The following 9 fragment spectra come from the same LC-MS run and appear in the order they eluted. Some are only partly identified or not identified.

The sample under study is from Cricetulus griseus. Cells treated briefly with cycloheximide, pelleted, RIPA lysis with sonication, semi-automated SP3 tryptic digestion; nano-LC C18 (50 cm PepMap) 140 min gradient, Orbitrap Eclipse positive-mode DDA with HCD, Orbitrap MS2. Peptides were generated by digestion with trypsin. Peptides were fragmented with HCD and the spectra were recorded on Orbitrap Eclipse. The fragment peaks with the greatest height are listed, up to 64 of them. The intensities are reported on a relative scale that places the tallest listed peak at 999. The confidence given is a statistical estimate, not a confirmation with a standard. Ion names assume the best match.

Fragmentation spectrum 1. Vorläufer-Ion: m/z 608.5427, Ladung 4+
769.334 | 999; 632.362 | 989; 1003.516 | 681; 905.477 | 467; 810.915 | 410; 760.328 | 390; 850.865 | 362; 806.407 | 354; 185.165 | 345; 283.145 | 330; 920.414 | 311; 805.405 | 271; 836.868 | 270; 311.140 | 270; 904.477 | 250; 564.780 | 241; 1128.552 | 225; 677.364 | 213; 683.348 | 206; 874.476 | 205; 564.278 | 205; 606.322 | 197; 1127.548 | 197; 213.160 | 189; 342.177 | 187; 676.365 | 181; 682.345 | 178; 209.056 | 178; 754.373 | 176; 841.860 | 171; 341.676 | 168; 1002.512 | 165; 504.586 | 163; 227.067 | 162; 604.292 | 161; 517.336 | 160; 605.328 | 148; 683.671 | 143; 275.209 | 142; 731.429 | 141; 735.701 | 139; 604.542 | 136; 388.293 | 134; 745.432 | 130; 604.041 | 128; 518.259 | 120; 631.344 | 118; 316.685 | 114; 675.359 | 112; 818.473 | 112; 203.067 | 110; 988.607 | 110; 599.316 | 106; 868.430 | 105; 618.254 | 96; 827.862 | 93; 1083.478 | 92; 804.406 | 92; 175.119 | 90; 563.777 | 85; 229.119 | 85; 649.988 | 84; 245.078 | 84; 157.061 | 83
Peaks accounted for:
| m/z | ion |
|---|---|
| 275.209 | y2 +KK |
| 388.293 | y3 +I |
| 517.336 | y4 +E |
| 632.362 | y5 +D |
| 316.685 | y5++ |
| 731.429 | y6 +V |
| 504.586 | y12+++ |
| 649.988 | y16+++ |
| 683.671 | y17+++ +T |
| 735.701 | y19+++ +GV |
| 227.067 | b2 +EN(-17.03) |
| 920.414 | b9 |
| 1083.478 | b10 +Y |
| 769.334 | b14++ |
| 850.865 | b15++ +Y |
| 209.056 | b2-H2O |
| 760.328 | b14-H2O++ |
| 841.860 | b15-H2O++ |
| 604.041 | prec-H2O++++ |
| 229.119 | int. ID |
| 245.078 | int. DE |
| 604.292 | prec-H2O++++ isotope |
| 604.542 | prec-H2O++++ 2nd isotope |
Rank 1: EN(-17.03)GVTHAIDYHTTDYVDEIKK - 0.70
Measured neutral mass: 2430.142 Da

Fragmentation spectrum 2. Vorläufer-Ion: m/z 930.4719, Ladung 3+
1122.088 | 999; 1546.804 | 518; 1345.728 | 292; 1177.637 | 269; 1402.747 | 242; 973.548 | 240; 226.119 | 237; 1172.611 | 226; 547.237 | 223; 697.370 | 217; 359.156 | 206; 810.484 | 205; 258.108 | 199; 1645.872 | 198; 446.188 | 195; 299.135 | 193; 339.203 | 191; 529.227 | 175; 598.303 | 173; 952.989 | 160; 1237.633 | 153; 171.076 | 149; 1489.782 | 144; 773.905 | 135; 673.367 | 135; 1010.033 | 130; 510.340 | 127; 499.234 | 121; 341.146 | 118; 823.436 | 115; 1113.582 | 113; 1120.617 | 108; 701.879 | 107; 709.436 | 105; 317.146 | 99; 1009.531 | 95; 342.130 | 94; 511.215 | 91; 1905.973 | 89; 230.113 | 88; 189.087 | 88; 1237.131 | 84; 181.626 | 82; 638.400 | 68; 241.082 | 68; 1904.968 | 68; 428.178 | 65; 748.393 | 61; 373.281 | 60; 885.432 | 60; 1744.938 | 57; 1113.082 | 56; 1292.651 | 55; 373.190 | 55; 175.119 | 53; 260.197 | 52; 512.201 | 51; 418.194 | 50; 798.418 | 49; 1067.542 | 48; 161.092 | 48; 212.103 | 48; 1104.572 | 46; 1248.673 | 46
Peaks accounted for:
| m/z | ion |
|---|---|
| 260.197 | y2 +LK |
| 373.281 | y3 +L |
| 510.340 | y4 +H |
| 638.400 | y5 +Q |
| 709.436 | y6 +A |
| 810.484 | y7 +T |
| 973.548 | y8 +Y |
| 1120.617 | y9 +F |
| 1177.637 | y10 +G |
| 1248.673 | y11 +A |
| 1345.728 | y12 +P |
| 673.367 | y12++ |
| 1402.747 | y13 +G |
| 701.879 | y13++ |
| 1489.782 | y14 +S |
| 1546.804 | y15 +G |
| 773.905 | y15++ |
| 1645.872 | y16 +V |
| 823.436 | y16++ |
| 1744.938 | y17 +V |
| 1904.968 | y18 +C(+57.02) |
| 952.989 | y18++ |
| 1009.531 | y19++ +I |
| 1122.088 | y21++ +PQ |
| 1172.611 | y22++ +T |
| 1237.131 | y23++ +E |
| 189.087 | b2 +ST |
| 317.146 | b3 +Q |
| 446.188 | b4 +E |
| 547.237 | b5 +T |
| 885.432 | b8 +PQI |
| 1113.082 | y21-H2O++ |
| 1113.582 | y21-NH3++ |
| 1292.651 | y24-NH3++ |
| 171.076 | b2-H2O |
| 299.135 | b3-H2O |
| 428.178 | b4-H2O |
| 529.227 | b5-H2O |
| 161.092 | a2 |
| 418.194 | a4 |
| 212.103 | int. TQ-H2O |
| 226.119 | int. PQ |
| 230.113 | int. TQ |
| 258.108 | int. QE |
| 339.203 | int. PQI |
| 341.146 | int. TQE-H2O |
| 359.156 | int. TQE |
| 373.190 | int. IC(+57.02)V |
| 499.234 | int. PQIC(+57.02) |
| 598.303 | int. PQIC(+57.02)V |
| 697.370 | int. PQIC(+57.02)VV |
| 1010.033 | y19++ isotope |
| 1237.633 | y23++ isotope |
| 1905.973 | y18 isotope |
Rank 1: STQETPQIC(+57.02)VVGSGPAGFYTAQHLLK - 0.99
Formula: C123H193N33O39S; Protein match: NADPH:adrenodoxin oxidoreductase, mitochondrial (Fdxr, A0A8C2LAK7); Species: Cricetulus griseus; Measured neutral mass: 2788.394 Da; Cleavage: one end was not made by the enzyme

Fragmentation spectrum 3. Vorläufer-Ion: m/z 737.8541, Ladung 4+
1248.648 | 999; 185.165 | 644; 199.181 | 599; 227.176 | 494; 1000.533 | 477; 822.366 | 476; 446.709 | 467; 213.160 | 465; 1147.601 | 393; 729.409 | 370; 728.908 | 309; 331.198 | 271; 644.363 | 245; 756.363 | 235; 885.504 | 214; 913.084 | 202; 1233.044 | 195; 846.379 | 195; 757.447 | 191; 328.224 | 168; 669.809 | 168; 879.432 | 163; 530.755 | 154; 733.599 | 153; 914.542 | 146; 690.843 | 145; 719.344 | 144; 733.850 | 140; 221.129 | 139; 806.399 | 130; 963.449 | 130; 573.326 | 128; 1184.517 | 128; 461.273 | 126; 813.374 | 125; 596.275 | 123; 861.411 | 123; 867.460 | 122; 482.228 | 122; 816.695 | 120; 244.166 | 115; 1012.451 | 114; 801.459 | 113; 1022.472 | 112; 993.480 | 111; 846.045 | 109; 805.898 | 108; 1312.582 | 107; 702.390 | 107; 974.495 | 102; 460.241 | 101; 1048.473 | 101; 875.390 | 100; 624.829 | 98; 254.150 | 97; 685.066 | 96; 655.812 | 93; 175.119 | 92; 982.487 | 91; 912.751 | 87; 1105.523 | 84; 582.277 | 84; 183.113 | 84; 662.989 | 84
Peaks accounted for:
| m/z | ion |
|---|---|
| 461.273 | y4 |
| 867.460 | y7 +KYD |
| 982.487 | y8 +D |
| 690.843 | y12++ |
| 756.363 | y13++ +M |
| 805.898 | y14++ +V |
| 879.432 | y15++ +F |
| 993.480 | y17++ +PM |
| 1184.517 | y21++ |
| 1233.044 | y22++ +P |
| 822.366 | y22+++ |
| 846.045 | y23+++ +A |
| 912.751 | y25+++ +IS |
| 213.160 | b2 +VI |
| 963.449 | b10 |
| 1105.523 | b21++ |
| 185.165 | a2 |
| 733.599 | prec-NH3++++ |
| 733.850 | prec-NH3++++ isotope |
| 806.399 | y14++ isotope |
| 846.379 | y23+++ isotope |
| 913.084 | y25+++ isotope |
Rank 1: VIISAPSADAPMFVMGVNQDKYDNSLK plus a calcium ion in place of two protons (+37.947 Da), site not determined - 0.90
Measured neutral mass: 2947.387 Da

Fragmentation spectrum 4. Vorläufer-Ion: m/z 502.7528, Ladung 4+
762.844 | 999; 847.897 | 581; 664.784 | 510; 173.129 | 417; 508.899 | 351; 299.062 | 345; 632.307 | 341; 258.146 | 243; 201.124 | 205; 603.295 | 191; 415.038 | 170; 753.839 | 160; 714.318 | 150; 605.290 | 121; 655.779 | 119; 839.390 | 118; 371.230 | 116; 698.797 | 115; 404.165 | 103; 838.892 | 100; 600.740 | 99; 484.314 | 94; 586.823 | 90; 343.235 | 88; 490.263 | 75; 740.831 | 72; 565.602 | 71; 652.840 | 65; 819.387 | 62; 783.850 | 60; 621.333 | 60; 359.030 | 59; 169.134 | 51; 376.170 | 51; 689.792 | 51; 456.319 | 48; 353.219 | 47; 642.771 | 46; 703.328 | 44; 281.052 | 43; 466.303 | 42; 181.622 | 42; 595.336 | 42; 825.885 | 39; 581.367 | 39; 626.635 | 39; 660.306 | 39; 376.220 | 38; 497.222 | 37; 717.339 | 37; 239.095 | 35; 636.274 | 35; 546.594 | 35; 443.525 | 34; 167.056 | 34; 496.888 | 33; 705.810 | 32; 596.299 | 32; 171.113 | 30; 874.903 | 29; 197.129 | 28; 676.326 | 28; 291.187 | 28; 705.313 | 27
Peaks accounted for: none made
Rank 1: unknown
Measured neutral mass: 2006.982 Da

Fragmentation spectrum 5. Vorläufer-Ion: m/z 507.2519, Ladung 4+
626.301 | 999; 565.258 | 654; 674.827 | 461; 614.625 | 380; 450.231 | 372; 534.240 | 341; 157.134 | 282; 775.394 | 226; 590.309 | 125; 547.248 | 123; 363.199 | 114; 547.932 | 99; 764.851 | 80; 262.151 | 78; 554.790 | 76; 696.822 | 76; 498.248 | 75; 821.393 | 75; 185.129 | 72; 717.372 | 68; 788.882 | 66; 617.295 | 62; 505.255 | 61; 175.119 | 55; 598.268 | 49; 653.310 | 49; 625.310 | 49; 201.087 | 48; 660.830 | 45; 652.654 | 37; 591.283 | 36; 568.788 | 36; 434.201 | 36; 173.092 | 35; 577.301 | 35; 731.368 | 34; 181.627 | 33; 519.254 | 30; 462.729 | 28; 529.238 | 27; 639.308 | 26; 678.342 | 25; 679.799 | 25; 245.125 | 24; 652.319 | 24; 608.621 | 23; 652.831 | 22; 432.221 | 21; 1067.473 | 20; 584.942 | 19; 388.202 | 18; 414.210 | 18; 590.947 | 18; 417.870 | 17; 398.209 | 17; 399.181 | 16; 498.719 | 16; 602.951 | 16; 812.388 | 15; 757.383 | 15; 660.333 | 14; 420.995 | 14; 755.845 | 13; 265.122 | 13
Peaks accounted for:
| m/z | ion |
|---|---|
| 175.119 | y1 +R |
| 262.151 | y2 +S |
| 363.199 | y3 +T |
| 450.231 | y4 +S |
| 565.258 | y5 +D |
| 678.342 | y6 +L |
| 775.394 | y7 +P |
| 388.202 | y7++ |
| 598.268 | y11++ |
| 679.799 | y12++ +Y |
| 764.851 | y14++ +GI |
| 821.393 | y15++ +L |
| 185.129 | b2 +AI |
| 245.125 | y2-NH3 |
| 432.221 | y4-H2O |
| 547.248 | y5-H2O |
| 660.333 | y6-H2O |
| 757.383 | y7-H2O |
| 755.845 | y14-H2O++ |
| 812.388 | y15-H2O++ |
| 157.134 | a2 |
Rank 1: AIAELGIYPAVDPLDSTSR plus a calcium ion in place of two protons (+37.947 Da), site not determined - 0.90
Measured neutral mass: 2024.978 Da

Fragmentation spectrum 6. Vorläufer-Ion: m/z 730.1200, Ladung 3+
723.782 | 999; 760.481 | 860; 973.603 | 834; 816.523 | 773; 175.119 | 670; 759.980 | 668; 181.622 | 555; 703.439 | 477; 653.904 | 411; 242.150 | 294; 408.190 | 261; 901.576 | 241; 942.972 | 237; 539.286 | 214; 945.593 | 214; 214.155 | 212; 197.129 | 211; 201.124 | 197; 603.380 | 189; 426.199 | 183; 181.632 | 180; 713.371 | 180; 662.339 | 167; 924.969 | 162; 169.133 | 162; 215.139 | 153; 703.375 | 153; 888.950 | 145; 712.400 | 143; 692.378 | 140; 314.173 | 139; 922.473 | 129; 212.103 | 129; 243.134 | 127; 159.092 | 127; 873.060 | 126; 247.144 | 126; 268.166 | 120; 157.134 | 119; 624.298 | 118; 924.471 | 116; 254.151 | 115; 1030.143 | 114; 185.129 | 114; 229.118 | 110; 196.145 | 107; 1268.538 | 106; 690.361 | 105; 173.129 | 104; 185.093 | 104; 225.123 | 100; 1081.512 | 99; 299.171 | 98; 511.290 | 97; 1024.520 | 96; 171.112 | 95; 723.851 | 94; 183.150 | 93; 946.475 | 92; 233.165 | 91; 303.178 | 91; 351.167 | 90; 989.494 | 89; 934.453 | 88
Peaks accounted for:
| m/z | ion |
|---|---|
| 175.119 | y1 +R |
| 603.380 | y11++ |
| 653.904 | y12++ +T |
| 703.439 | y13++ +V |
| 759.980 | y14++ +L |
| 816.523 | y15++ +L |
| 873.060 | y16++ +L |
| 901.576 | y17++ +G |
| 973.603 | y19++ +GS |
| 1030.143 | y20++ +L |
| 242.150 | b2 +QL |
| 299.171 | b3 +G |
| 225.123 | b2-NH3 |
| 426.199 | b5-NH3 |
| 539.286 | b6-NH3 |
| 214.155 | a2 |
| 723.782 | prec-H2O+++ |
| 157.134 | int. LA-CO |
| 169.133 | int. VP-CO |
| 171.112 | int. LG |
| 173.129 | int. VT-CO |
| 185.129 | int. LA |
| 197.129 | int. VP |
| 201.124 | int. VT |
| 268.166 | int. GPL |
| 760.481 | y14++ isotope |
Rank 1: QLGSGLLLVTGPLALNRVPLR isolated at M+1 - 0.99
Formula: C99H175N29O26; Measured neutral mass: 2187.338 Da (M+1 peak)

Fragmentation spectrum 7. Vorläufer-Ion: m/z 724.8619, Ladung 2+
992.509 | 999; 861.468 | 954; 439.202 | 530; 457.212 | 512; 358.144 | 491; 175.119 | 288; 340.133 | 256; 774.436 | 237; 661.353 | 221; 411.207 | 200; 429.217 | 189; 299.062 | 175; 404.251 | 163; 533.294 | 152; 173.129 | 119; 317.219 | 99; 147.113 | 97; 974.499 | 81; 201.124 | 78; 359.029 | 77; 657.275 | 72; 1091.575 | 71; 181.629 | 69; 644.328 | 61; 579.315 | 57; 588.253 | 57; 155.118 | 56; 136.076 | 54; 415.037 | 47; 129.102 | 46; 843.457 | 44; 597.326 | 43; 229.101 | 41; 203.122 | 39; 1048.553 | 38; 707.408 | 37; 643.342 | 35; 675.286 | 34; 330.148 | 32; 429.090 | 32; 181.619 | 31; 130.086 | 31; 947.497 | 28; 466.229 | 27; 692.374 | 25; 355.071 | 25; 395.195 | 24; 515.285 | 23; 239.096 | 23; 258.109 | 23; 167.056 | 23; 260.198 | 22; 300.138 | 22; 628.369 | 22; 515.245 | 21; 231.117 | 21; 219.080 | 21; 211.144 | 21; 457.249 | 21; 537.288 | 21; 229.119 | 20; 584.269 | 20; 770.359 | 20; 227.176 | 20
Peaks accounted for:
| m/z | ion |
|---|---|
| 147.113 | y1 +K |
| 260.198 | y2 +L |
| 317.219 | y3 +G |
| 404.251 | y4 +S |
| 533.294 | y5 +E |
| 661.353 | y6 +Q |
| 774.436 | y7 +L |
| 861.468 | y8 +S |
| 992.509 | y9 +M |
| 1091.575 | y10 +V |
| 358.144 | b3 +C(+39.99)LT |
| 457.212 | b4 +V |
| 588.253 | b5 +M |
| 675.286 | b6 +S |
| 129.102 | y1-H2O |
| 130.086 | y1-NH3 |
| 515.285 | y5-H2O |
| 643.342 | y6-H2O |
| 644.328 | y6-NH3 |
| 843.457 | y8-H2O |
| 974.499 | y9-H2O |
| 537.288 | y10-H2O++ |
| 340.133 | b3-H2O |
| 439.202 | b4-H2O |
| 657.275 | b6-H2O |
| 770.359 | b7-H2O |
| 229.101 | a2 |
| 330.148 | a3 |
| 429.217 | a4 |
| 173.129 | int. TV-CO |
| 201.124 | int. TV |
| 203.122 | int. VM-CO |
| 219.080 | int. MS |
| 231.117 | int. VM |
| 258.109 | int. QE |
Rank 1: C(+39.99)LTVMSLQESGLK - 0.70
Measured neutral mass: 1447.709 Da

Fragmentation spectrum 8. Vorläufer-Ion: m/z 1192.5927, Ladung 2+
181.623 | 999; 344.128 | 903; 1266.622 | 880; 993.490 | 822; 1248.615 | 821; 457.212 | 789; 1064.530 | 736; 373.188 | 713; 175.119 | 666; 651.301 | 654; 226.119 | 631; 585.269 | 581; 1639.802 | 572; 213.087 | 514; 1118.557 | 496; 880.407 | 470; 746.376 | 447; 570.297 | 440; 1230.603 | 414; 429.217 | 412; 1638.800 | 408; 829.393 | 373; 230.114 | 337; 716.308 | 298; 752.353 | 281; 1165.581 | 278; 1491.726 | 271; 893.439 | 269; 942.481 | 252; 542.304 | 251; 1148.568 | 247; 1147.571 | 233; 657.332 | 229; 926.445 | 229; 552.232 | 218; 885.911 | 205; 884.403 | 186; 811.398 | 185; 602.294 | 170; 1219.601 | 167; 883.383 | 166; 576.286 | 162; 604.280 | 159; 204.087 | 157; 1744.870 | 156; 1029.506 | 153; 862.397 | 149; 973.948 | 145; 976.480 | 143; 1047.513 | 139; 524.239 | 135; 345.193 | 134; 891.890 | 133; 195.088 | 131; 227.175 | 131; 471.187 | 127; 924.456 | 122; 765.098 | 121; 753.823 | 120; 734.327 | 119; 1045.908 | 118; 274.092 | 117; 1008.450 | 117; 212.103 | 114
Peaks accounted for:
| m/z | ion |
|---|---|
| 746.376 | y7 |
| 893.439 | y8 +F |
| 1118.557 | y10 +PQ |
| 1219.601 | y11 +T |
| 195.088 | b2 +GH |
| 552.232 | b5 +NGW |
| 651.301 | b6 +V |
| 752.353 | b7 +T |
| 880.407 | b8 +Q |
| 993.490 | b9 +I |
| 1064.530 | b10 +A |
| 1165.581 | b11 +T |
| 1266.622 | b12 +T |
| 1491.726 | b14 +PQ |
| 1638.800 | b15 +F |
| 862.397 | b8-H2O |
| 1047.513 | b10-NH3 |
| 1147.571 | b11-H2O |
| 1248.615 | b12-H2O |
| 811.398 | b15-NH3++ |
| 524.239 | a5 |
| 212.103 | int. TQ-H2O |
| 213.087 | int. PD |
| 226.119 | int. PQ |
| 227.175 | int. IL |
| 230.114 | int. TQ |
| 344.128 | int. PDM |
| 373.188 | int. PQF |
| 457.212 | int. PDMI |
| 570.297 | int. PDMIL |
| 585.269 | int. PQFPD |
| 657.332 | int. PDMILS |
| 716.308 | int. PQFPDM |
| 1148.568 | b11-H2O isotope |
| 1639.802 | b15 isotope |
Rank 1: GHNGWVTQIATTPQFPDMILSA - 0.99
Formula: C107H162N28O32S; Protein match: Small ribosomal subunit protein RACK1 (Rack1, A0A8C2MBB0); Species: Cricetulus griseus; Measured neutral mass: 2383.171 Da; Cleavage: one end was not made by the enzyme

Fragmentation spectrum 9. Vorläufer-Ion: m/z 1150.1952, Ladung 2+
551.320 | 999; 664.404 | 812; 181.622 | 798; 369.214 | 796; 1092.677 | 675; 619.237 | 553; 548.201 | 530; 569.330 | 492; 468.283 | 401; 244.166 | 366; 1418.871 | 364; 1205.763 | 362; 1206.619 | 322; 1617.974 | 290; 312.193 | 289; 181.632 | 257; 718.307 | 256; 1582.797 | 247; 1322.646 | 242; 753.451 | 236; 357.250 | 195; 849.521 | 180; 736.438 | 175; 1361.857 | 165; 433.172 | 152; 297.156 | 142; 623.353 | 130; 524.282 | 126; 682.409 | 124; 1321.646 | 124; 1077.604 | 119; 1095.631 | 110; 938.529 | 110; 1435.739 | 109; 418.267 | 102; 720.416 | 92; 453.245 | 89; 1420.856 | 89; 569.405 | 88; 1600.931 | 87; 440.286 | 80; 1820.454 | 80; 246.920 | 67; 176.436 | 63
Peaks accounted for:
| m/z | ion |
|---|---|
| 244.166 | y2 +PK |
| 357.250 | y3 +L |
| 569.405 | y5 +VL |
| 1092.677 | y10 |
| 1205.763 | y11 +L |
| 1361.857 | y13 +GV |
| 1418.871 | y14 +G |
| 1617.974 | y16 +AQ |
| 312.193 | b3 +(+27.99)-LLG |
| 369.214 | b4 +G |
| 468.283 | b5 +V |
| 569.330 | b6 +T |
| 682.409 | b7 +I |
| 753.451 | b8 +A |
| 938.529 | b10 +QG |
| 1600.931 | y16-NH3 |
| 551.320 | b6-H2O |
| 664.404 | b7-H2O |
| 1077.604 | b12-NH3 |
| 440.286 | a5 |
| 453.245 | int. PNIQ |
| 524.282 | int. PNIQA |
| 623.353 | int. PNIQAV |
Rank 1: (+27.99)-LLGGVTIAQGGVLPNIQAVLLPK - 0.90
Formula: C106H183N27O29; Measured neutral mass: 2298.376 Da